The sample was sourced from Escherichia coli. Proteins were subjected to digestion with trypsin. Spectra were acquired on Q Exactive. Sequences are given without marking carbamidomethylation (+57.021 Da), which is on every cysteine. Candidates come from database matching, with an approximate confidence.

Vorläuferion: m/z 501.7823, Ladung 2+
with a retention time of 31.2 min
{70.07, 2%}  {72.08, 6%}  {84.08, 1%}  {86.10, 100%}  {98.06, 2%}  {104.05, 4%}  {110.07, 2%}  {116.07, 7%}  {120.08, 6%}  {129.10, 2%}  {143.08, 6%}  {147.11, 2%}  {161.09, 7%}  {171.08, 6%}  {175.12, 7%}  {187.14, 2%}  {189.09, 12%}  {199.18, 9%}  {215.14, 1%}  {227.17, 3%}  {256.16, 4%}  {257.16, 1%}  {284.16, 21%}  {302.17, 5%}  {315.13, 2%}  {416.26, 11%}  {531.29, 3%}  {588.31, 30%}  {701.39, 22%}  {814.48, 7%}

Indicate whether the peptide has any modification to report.
No modification to report.

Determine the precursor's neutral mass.
1001.550 Da = 2 × (m/z − 1.00728).

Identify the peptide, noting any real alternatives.
STIIGDAAVR (0.99)

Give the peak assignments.
175.12 is y1, 416.26 is y4, 531.29 is y5, 588.31 is y6, 701.39 is y7, 814.48 is y8, 189.09 is b2, 302.17 is b3, 257.16 is y2-NH3, 171.08 is b2-H2O, 284.16 is b3-H2O, 161.09 is a2, 143.08 is int AA, 187.14 is int TI-CO, 199.18 is int II-CO, 215.14 is int TI, 227.17 is int II, 315.13 is int GDAA, 72.08 is V immonium, 86.10 is L/I immonium

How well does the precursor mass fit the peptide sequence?
A theoretical m/z of 501.7826 puts the error at -0.5 ppm.